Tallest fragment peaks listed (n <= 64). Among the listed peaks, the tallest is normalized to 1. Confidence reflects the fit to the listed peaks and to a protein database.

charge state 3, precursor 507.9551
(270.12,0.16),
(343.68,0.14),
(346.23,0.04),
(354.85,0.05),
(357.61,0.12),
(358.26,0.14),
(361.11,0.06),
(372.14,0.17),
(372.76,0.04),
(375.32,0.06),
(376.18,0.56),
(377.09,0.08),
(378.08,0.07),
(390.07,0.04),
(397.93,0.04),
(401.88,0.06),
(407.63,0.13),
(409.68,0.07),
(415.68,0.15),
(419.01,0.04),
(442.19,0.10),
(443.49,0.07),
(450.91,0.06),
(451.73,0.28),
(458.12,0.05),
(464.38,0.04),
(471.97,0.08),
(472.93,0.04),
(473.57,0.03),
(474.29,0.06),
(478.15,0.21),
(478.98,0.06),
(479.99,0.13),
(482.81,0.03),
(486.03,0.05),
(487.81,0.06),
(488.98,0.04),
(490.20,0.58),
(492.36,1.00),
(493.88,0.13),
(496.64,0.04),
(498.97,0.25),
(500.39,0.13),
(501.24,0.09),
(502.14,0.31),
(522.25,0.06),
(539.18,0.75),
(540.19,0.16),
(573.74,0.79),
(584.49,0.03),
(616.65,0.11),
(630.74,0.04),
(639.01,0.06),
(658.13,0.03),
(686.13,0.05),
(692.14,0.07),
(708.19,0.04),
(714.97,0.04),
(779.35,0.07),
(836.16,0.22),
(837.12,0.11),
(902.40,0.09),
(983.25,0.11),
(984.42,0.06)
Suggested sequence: (tmt)-WYLSGFYK(tmt) (secure, 99%)
PTMs: a TMT 6/10/11-plex tag on the N-terminus and a TMT 6/10/11-plex tag on K8 | Chemical formula: C71[13C]8H110N12[15N]2O16 | Monoisotopic mass: 1520.8433 Da | Precursor mass error: +0.1 ppm | Intensity explained: 55% | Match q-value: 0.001 | Observed mass: 1520.843 Da | Order not fixed by the main ion series: W1-L3
Fragment matches:
(270.12,0.16) "y2 2+",
(343.68,0.14) "y3 2+",
(346.23,0.04) "?",
(354.85,0.05) "?",
(357.61,0.12) "?",
(358.26,0.14) "?",
(361.11,0.06) "?",
(372.14,0.17) "y4 2+",
(372.76,0.04) "?",
(375.32,0.06) "?",
(376.18,0.56) "y1",
(377.09,0.08) "y1 isotope",
(378.08,0.07) "?",
(390.07,0.04) "b4 2+",
(397.93,0.04) "?",
(401.88,0.06) "?",
(407.63,0.13) "?",
(409.68,0.07) "?",
(415.68,0.15) "y5 2+",
(419.01,0.04) "?",
(442.19,0.10) "?",
(443.49,0.07) "?",
(450.91,0.06) "?",
(451.73,0.28) "?",
(458.12,0.05) "?",
(464.38,0.04) "?",
(471.97,0.08) "?",
(472.93,0.04) "?",
(473.57,0.03) "?",
(474.29,0.06) "?",
(478.15,0.21) "?",
(478.98,0.06) "?",
(479.99,0.13) "?",
(482.81,0.03) "?",
(486.03,0.05) "?",
(487.81,0.06) "?",
(488.98,0.04) "?",
(490.20,0.58) "?",
(492.36,1.00) "b6 2+",
(493.88,0.13) "?",
(496.64,0.04) "?",
(498.97,0.25) "?",
(500.39,0.13) "?",
(501.24,0.09) "?",
(502.14,0.31) "precursor-H2O 3+",
(522.25,0.06) "?",
(539.18,0.75) "y2",
(540.19,0.16) "y2 isotope",
(573.74,0.79) "b7 2+",
(584.49,0.03) "?",
(616.65,0.11) "?",
(630.74,0.04) "?",
(639.01,0.06) "?",
(658.13,0.03) "?",
(686.13,0.05) "y3",
(692.14,0.07) "b3",
(708.19,0.04) "?",
(714.97,0.04) "?",
(779.35,0.07) "b4",
(836.16,0.22) "b5",
(837.12,0.11) "b5 isotope",
(902.40,0.09) "?",
(983.25,0.11) "b6",
(984.42,0.06) "b6 isotope"

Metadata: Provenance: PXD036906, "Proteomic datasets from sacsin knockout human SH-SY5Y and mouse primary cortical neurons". The sample is from Mus musculus. Protein digestion was performed with trypsin. Tandem mass spectra were obtained by CID. Fragment m/z values are accurate only to about 0.5.